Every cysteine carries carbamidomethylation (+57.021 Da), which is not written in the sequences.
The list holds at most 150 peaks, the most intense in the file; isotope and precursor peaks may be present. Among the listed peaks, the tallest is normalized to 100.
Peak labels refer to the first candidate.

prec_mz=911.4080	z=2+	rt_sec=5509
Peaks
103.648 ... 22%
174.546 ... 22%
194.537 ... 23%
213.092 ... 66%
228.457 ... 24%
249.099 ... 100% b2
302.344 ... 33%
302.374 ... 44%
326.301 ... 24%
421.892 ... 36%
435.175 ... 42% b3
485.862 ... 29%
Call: [Gln->pyro-Glu]-QHWESYGQM[Oxidation]LLM[Oxidation]QR
Reliability: possible, 60%
Precursor neutral mass: 1820.801 Da

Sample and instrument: The sample was taken from Saccharomyces cerevisiae. Complexome profiling of yeast mitochondria: digitonin-solubilised mitochondrial protein assemblies were separated by blue native gel electrophoresis, the gel lane was cryo-sliced into 0.3 mm slices and each slice was analysed by quantitative LC-MS to build abundance-mass profiles for the mitochondrial proteome. The profiles were used to find assemblies and quality-control factors at the protein import gate. The sample: material: isolated mitochondria; extract: digitonin-solubilised protein complexes, blue native gel slice; fraction: gel slice 113. The proteins were cleaved with trypsin. Spectrometer: Orbitrap Exploris 480.